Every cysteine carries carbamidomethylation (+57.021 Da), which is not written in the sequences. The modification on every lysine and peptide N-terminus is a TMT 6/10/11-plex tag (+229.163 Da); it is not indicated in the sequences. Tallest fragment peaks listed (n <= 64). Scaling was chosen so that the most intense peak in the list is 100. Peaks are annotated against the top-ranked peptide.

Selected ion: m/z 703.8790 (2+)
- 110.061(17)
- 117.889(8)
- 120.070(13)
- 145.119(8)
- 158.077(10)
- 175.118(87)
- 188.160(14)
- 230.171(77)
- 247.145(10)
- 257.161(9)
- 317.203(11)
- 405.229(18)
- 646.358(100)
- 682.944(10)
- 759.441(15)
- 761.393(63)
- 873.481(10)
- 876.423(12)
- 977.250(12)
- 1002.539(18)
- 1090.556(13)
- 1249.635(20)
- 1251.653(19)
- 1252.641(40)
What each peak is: y(1) +R = 175.118 | y(3) +MV = 405.229 | y(6) +INE = 761.393 | y(7) +D = 876.423 | y(9) +TL = 1090.556 | b(1) +S = 317.203 | b(4) +TLD = 646.358 | b(5) +I = 759.441 | b(6) +N = 873.481 | b(7) +E = 1002.539 | y(2)-NH3 = 257.161 | tag ion = 230.171
Peptide candidates: {"STLDINEMVR": "high"}
PTMs: only the fixed ones
Formula: C56[13C]4H104N15[15N]O20S
Precursor mass error: -0.3 ppm
Matched intensity: 71%
Bonds covered: 7 of 9
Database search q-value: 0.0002
Source protein: Cytospin-A (SPECC1L, Q69YQ0)
Residues: 1086-1095
Taxon: Homo sapiens
Neutral mass: 1405.743 Da
Order not shown by the fragments: T2-L3, M8-V9

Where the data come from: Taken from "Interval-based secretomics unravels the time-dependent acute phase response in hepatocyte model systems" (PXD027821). Sample: Homo sapiens. Experimental condition: material: secretome (cell culture supernatant). Digestion protease: trypsin. Source instrument: Q Exactive.